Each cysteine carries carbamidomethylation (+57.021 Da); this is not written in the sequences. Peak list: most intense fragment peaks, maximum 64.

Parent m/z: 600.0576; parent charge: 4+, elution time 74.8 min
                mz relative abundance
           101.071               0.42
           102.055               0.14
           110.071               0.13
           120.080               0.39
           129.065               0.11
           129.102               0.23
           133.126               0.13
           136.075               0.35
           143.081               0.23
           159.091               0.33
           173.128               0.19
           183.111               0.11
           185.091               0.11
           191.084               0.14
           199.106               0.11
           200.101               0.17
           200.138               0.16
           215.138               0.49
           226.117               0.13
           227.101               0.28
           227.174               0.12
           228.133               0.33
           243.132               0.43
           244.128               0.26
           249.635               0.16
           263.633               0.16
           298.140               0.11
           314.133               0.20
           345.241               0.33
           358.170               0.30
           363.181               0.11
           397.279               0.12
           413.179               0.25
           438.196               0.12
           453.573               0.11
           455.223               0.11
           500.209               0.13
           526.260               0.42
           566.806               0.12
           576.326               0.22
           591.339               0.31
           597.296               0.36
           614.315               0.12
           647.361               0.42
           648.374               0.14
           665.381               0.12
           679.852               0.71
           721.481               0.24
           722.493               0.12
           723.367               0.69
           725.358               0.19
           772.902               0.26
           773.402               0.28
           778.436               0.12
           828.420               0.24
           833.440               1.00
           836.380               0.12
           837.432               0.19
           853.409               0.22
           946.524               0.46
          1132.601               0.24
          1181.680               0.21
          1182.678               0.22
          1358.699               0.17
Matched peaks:
101.07	imm(Q)
102.06	imm(E)
129.10	y1-H2O+
143.08	int AA
159.09	imm(W)
185.09	int SP
200.10	int AQ
200.14	y3-NH3++
226.12	b2-H2O+
227.10	b2-NH3+
228.13	int QV
244.13	b2+
263.63	b5++
314.13	int SPE
358.17	b3+
363.18	b7++
413.18	int PEW
438.20	b4-NH3+
453.57	y10+++
455.22	b4+
500.21	int SPEW
526.26	b5+
566.81	y8++
576.33	y4+
597.30	b6+
647.36	y5+
679.85	y10++
723.37	y11++
725.36	b7+
772.90	y12++
773.40	y12++ M+1
828.42	y13-NH3++
833.44	y6+
836.38	b8-NH3+
853.41	b8+
946.52	y7+
1132.60	y8+
1358.70	y10+
Candidate peptides:
  DKNPAAQQVSPEWIWACIRK: near certain, 99%
Formula: C107H165N31O30S
Bond coverage: 14 of 19
Protein match: DNA ligase 3 (LIG3, P49916)
Protein's organism: Homo sapiens
Precursor neutral mass: 2396.201 Da
Order taken from the database: D1-K2, P11-E12, C17-K20

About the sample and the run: The sample was taken from Homo sapiens. Sample conditions: extract: whole proteome; method: triplex SILAC (light/medium/heavy), basic reversed-phase fractionation, Q Exactive; silac mix: light lenalidomide 1 uM, medium lenalidomide 10 uM, heavy DMSO; fraction: 23. For digestion, trypsin was used. Method used for fragmentation: HCD.